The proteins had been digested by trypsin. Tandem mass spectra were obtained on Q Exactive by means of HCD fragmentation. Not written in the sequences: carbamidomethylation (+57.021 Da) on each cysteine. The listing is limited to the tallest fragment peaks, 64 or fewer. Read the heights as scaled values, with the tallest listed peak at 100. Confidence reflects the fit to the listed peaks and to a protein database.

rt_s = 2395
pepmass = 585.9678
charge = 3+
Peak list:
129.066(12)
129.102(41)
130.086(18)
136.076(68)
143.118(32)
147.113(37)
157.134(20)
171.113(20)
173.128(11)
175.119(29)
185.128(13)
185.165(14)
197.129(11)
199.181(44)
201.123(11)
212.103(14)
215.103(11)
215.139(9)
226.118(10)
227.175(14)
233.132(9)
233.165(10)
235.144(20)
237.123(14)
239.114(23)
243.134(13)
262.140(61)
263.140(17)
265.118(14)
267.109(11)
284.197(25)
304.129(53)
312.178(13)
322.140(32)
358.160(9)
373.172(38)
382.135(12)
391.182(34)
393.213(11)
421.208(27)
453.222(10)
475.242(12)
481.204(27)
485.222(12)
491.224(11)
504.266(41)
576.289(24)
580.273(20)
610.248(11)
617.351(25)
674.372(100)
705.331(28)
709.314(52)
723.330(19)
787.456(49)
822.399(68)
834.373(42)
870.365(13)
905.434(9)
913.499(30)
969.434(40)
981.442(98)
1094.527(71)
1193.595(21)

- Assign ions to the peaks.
  147.113: y(1) +K
262.140: y(2) +D
391.182: y(3) +E
504.266: y(4) +I
617.351: y(5) +L
674.372: y(6) +G
787.456: y(7) +I
215.103: b(2) +VD
481.204: b(4) +EH
580.273: b(5) +V
709.314: b(6) +E
822.399: b(7) +L
969.434: b(8) +M[Oxidation]
485.222: b(8)(2+)
129.102: y(1)-18
130.086: y(1)-17
373.172: y(3)-18
905.434: b(8)-64
284.197: internal IGL
358.160: internal IED
382.135: internal DEH

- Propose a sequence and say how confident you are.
  VDEHVELM[Oxidation]IGLIEDK
Certainty: 99%